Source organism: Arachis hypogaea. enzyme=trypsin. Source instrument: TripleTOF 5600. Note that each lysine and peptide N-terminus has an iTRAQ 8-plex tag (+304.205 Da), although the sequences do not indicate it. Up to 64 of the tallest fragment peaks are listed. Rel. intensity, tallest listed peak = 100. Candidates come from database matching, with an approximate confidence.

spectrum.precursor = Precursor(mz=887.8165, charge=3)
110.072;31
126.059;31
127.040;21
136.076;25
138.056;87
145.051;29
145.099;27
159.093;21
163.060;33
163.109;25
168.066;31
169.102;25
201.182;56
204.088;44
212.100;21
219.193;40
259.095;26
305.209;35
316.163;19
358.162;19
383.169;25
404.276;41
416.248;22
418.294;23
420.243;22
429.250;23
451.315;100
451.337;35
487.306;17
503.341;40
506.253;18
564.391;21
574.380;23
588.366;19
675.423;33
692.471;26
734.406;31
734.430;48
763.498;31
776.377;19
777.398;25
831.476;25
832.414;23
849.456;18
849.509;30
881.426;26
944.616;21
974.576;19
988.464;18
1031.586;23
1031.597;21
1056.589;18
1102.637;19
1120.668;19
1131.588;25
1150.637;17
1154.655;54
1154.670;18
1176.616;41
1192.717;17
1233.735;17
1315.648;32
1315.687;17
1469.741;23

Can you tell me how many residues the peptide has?
Number of residues: 20.

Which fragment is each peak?
mz,ion
159.093,imm W
305.209,intact tag
404.276,b1
451.315,y1
503.341,b2
574.380,b3
675.423,b4
734.430,y4
831.476,b6-H2O
849.509,b6
1031.597,b8-H2O
1102.637,b9-H2O
1120.668,b9
1131.588,y7
1233.735,b10
1315.687,y9

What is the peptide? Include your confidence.
1) VVATSSISAIIPSPNWPADK (confident)

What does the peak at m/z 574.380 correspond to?
It is b3 at m/z 574.380: the first 3 residues (VVA), charge 1+.